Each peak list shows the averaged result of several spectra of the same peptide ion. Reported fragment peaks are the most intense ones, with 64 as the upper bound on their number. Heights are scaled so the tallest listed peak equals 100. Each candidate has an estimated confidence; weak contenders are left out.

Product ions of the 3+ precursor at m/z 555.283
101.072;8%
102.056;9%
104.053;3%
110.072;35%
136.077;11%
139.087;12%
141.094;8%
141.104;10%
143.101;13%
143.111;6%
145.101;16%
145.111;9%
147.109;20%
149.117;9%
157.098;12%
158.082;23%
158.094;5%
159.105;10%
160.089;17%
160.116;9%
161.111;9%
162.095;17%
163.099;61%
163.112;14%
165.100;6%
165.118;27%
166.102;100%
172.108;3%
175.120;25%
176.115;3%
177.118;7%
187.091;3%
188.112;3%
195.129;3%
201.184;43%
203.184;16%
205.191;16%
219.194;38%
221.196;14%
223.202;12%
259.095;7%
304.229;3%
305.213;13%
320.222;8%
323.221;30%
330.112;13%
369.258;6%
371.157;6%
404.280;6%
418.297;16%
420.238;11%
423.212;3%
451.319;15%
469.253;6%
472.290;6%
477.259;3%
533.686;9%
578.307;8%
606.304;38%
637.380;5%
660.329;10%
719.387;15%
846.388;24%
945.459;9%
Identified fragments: 175.12 -> y1; 660.33 -> y5; 846.39 -> y7; 945.46 -> y8; 420.24 -> b1; 477.26 -> b2; 606.30 -> b3; 719.39 -> b4; 158.09 -> y1-NH3; 423.21 -> y3-NH3; 578.31 -> a3; 101.07 -> Imm-Q; 102.06 -> Imm-E; 110.07 -> Imm-H; 136.08 -> Imm-Y; 305.21 -> intact tag
Suggested sequence: (itraq8)-DGEIVGEGYHQR
Match probability: 0.99
Other candidates: -
Share of listed intensity explained: 24%
Backbone bonds with an ion: 7 of 11

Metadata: Taxonomy: Escherichia coli. For these spectra the fragmentation method was HCD.